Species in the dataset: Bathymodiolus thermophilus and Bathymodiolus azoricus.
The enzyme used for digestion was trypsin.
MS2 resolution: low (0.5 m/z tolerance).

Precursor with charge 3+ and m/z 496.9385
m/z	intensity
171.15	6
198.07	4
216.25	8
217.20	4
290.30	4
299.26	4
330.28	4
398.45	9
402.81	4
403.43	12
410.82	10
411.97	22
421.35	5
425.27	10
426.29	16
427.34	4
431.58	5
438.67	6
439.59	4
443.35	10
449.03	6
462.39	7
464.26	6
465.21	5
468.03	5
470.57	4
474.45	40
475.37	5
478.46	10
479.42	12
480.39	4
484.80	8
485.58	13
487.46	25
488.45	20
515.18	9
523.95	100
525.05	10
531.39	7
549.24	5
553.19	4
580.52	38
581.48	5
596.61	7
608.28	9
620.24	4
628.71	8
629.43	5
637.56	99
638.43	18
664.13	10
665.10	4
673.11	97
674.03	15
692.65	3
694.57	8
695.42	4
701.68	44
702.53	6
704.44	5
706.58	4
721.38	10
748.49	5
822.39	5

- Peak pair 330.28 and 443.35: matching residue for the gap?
  The match is leucine or isoleucine (L/I): gap 113.07, residue mass 113.08.

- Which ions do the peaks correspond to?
  y7 704.44 | y8^2 403.43 | y10^2 474.45 | y11^2 523.95 | y12^2 580.52 | y13^2 637.56 | y14^2 673.11 | y15^2 701.68 | b4 330.28 | b5 443.35 | b14^2 608.28 | b3-18 198.07 | b5-17 426.29 | b5-18 or y13^3 425.27 | b5-17+i 427.34

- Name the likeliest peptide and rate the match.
  SGANLVAATGTDVGKK
ID confidence: near certain, 99%
Not ruled out: none